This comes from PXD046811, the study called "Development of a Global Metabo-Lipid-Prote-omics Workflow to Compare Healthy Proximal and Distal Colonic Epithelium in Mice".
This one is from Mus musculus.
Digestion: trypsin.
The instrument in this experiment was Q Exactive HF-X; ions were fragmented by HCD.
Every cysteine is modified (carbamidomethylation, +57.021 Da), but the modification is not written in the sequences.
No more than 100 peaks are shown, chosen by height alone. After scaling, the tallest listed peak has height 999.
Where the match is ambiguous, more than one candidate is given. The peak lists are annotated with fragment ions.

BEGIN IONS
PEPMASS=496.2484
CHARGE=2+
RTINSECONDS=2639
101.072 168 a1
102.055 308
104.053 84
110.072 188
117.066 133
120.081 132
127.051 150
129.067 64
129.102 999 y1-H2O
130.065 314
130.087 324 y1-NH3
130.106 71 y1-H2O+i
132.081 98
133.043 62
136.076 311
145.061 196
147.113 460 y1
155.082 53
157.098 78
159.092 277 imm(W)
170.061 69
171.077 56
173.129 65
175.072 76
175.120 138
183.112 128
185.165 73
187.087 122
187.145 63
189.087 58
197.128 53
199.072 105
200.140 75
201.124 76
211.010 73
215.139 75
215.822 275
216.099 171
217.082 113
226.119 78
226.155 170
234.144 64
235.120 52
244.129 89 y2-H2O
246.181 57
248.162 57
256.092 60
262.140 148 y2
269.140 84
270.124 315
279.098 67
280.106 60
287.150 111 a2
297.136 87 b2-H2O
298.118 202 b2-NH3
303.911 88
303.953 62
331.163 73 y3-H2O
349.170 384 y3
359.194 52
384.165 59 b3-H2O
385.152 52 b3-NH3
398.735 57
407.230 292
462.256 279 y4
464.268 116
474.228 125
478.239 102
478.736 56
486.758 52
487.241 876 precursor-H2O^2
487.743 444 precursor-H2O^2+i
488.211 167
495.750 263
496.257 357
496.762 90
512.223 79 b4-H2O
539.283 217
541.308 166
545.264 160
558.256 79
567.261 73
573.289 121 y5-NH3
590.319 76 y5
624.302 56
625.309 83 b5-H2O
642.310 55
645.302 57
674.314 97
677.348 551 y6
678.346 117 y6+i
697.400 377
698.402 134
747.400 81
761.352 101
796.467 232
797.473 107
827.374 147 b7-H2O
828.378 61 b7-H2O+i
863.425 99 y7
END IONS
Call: QWSQLSDK (confidence 0.99)
Mods: none; Molecular formula: C43H66N12O15; Calculated monoisotopic mass: 990.4771 Da; Share of listed intensity explained: 42%; Bond coverage: 7 of 7; Source protein: Nucleolar transcription factor 1 (Ubtf, P25976); Position in protein: 233-240; Protein's organism: Mus musculus; Stretches of unproven order: none
Apparently also in the isolation window: SRTEAESWYQTK (3+), giving 248.16: y2, 474.23: b4, 539.28: y4, 545.26: b5, 674.31: b6